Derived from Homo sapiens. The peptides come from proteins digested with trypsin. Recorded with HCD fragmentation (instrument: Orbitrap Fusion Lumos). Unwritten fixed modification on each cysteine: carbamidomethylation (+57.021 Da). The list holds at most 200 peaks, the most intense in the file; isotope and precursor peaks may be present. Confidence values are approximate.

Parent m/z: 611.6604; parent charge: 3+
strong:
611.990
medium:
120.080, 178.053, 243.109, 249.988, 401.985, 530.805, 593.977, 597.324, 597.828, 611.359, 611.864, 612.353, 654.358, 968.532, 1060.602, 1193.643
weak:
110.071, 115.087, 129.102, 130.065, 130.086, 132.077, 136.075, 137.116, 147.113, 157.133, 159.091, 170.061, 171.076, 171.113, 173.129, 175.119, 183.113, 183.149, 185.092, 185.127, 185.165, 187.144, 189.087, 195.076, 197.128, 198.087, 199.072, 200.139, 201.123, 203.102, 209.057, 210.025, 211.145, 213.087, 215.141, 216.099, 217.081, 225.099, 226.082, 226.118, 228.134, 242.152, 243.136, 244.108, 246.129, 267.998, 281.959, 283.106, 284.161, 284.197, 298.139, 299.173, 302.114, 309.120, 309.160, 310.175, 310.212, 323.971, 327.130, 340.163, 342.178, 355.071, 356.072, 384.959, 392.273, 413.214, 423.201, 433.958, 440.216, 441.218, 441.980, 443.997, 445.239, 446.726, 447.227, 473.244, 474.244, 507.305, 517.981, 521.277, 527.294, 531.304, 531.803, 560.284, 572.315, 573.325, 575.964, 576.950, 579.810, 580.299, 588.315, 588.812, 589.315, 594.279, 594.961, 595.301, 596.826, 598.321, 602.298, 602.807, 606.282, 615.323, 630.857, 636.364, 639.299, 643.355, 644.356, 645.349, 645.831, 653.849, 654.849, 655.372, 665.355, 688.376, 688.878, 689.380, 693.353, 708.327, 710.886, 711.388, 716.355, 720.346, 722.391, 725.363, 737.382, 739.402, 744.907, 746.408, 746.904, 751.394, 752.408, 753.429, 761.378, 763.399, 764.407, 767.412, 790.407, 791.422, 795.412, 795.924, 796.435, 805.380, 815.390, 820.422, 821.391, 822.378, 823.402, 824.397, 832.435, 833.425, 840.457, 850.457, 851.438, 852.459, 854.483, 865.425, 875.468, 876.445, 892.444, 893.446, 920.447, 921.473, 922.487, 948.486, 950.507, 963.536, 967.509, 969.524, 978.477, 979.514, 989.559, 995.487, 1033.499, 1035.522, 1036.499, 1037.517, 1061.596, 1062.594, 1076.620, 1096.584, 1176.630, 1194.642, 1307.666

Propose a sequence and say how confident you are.
NQVALNPQNTVFDAK[Label:13C(6)15N(2)]R[Label:13C(6)15N(4)]
Reliability: 99%
Close rivals: none

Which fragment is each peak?
120.080 (F immonium) | 185.127 (y1) | 225.099 (b2-H2O) | 226.082 (b2-NH3) | 243.109 (b2) | 284.197 (internal VAL) | 299.173 (internal QVA) | 340.163 (internal NPQ) | 342.178 (b3) | 392.273 (y3) | 413.214 (b4) | 507.305 (y4) | 588.315 (y10-H2O²⁺) | 588.812 (y10-NH3²⁺) | 589.315 (y10-NH3²⁺ isotope) | 597.324 (y10²⁺) | 597.828 (y10²⁺ isotope) | 636.364 (y5-H2O) | 645.349 (y11-H2O²⁺) | 645.831 (y11-NH3²⁺) | 654.358 (y5) | 710.886 (y12²⁺) | 711.388 (y12²⁺ isotope) | 746.408 (y13²⁺) | 746.904 (y13²⁺ isotope) | 753.429 (y6) | 854.483 (y7) | 950.507 (y8-H2O) | 968.532 (y8) | 1096.584 (y9) | 1193.643 (y10) | 1194.642 (y10 isotope) | 1307.666 (y11)